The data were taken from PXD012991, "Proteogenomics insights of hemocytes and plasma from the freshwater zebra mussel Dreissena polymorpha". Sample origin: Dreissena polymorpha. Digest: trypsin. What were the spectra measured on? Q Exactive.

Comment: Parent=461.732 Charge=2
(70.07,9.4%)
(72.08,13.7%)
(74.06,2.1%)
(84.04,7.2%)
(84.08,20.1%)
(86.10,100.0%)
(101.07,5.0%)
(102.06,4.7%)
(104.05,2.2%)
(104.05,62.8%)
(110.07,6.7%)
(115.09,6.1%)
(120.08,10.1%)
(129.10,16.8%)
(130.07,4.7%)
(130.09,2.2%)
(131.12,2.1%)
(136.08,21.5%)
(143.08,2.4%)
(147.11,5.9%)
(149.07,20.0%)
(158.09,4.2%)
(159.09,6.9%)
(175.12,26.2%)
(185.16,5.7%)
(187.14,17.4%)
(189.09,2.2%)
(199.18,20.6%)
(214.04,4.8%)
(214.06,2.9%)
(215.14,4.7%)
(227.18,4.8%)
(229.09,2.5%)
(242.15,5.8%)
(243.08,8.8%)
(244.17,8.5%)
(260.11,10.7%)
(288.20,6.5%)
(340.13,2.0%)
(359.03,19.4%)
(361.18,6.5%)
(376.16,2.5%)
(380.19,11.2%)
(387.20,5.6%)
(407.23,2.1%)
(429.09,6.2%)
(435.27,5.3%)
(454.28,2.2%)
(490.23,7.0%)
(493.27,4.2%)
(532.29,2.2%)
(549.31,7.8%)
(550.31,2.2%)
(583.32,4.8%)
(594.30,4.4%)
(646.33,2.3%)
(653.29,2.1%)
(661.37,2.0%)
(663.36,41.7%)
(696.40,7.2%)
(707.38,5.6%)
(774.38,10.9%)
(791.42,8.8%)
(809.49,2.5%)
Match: MQNNFLR, probability 99%
Molecular formula: C39H63N13O11S | Calculated mass: 921.4491 Da | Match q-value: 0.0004 | Measured neutral mass: 921.449 Da | Order not shown by the fragments: none
Peak annotations:
(70.07,9.4%) (?)
(72.08,13.7%) (?)
(74.06,2.1%) (?)
(84.04,7.2%) (Q-NH3 immonium)
(84.08,20.1%) (?)
(86.10,100.0%) (L/I immonium)
(101.07,5.0%) (Q immonium)
(102.06,4.7%) (?)
(104.05,2.2%) (?)
(104.05,62.8%) (M immonium)
(110.07,6.7%) (?)
(115.09,6.1%) (?)
(120.08,10.1%) (F immonium)
(129.10,16.8%) (?)
(130.07,4.7%) (?)
(130.09,2.2%) (?)
(131.12,2.1%) (?)
(136.08,21.5%) (?)
(143.08,2.4%) (?)
(147.11,5.9%) (?)
(149.07,20.0%) (?)
(158.09,4.2%) (y1-NH3)
(159.09,6.9%) (?)
(175.12,26.2%) (y1)
(185.16,5.7%) (?)
(187.14,17.4%) (?)
(189.09,2.2%) (?)
(199.18,20.6%) (?)
(214.04,4.8%) (?)
(214.06,2.9%) (?)
(215.14,4.7%) (?)
(227.18,4.8%) (?)
(229.09,2.5%) (int NN)
(242.15,5.8%) (?)
(243.08,8.8%) (b2-NH3)
(244.17,8.5%) (?)
(260.11,10.7%) (b2)
(288.20,6.5%) (y2)
(340.13,2.0%) (?)
(359.03,19.4%) (?)
(361.18,6.5%) (?)
(376.16,2.5%) (int NNF)
(380.19,11.2%) (?)
(387.20,5.6%) (?)
(407.23,2.1%) (?)
(429.09,6.2%) (?)
(435.27,5.3%) (y3)
(454.28,2.2%) (?)
(490.23,7.0%) (?)
(493.27,4.2%) (?)
(532.29,2.2%) (y4-NH3)
(549.31,7.8%) (y4)
(550.31,2.2%) (?)
(583.32,4.8%) (?)
(594.30,4.4%) (?)
(646.33,2.3%) (y5-NH3)
(653.29,2.1%) (?)
(661.37,2.0%) (?)
(663.36,41.7%) (y5)
(696.40,7.2%) (?)
(707.38,5.6%) (?)
(774.38,10.9%) (y6-NH3)
(791.42,8.8%) (y6)
(809.49,2.5%) (?)